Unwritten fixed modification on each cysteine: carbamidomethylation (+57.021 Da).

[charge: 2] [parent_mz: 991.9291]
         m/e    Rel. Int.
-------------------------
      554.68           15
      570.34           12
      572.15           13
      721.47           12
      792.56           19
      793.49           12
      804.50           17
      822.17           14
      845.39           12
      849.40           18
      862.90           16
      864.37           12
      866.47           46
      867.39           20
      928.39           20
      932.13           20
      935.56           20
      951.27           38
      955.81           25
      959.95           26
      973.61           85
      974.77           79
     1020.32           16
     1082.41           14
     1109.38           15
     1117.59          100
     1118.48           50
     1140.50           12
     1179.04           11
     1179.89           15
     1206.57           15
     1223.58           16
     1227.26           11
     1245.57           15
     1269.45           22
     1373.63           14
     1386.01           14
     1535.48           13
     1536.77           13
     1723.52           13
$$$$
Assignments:
  721.47 b6-NH3
  804.50 y7
  849.40 b7-NH3
  866.47 b7
  867.39 b7+i
  1020.32 y9
  1117.59 y10
  1118.48 y10+i
  1245.57 y11
  1373.63 y12
  1536.77 y13
Likeliest peptide: M[Oxidation]NGQYQQPTDSLNNDNK
Assignment confidence: probable, 90%
Alternatives: none
Modified residues: oxidation on M1 | Molecular formula: C79H123N25O33S | Mass error: +0.0 ppm | Explained intensity: 35% | Protein match: Ubiquitin carboxyl-terminal hydrolase 22 (USP22, Q9UPT9) | Measured neutral mass: 1981.844 Da | Order taken from the database: M1-Q4, T9-D10, S11-K17

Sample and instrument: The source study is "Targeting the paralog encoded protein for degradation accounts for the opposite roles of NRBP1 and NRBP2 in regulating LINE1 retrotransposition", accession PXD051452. Sample species: Homo sapiens. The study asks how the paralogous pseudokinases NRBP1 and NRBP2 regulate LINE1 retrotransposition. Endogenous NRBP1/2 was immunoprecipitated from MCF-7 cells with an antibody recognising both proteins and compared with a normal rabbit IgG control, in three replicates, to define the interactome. Digestion: trypsin. Fragment tolerance: 0.5 m/z.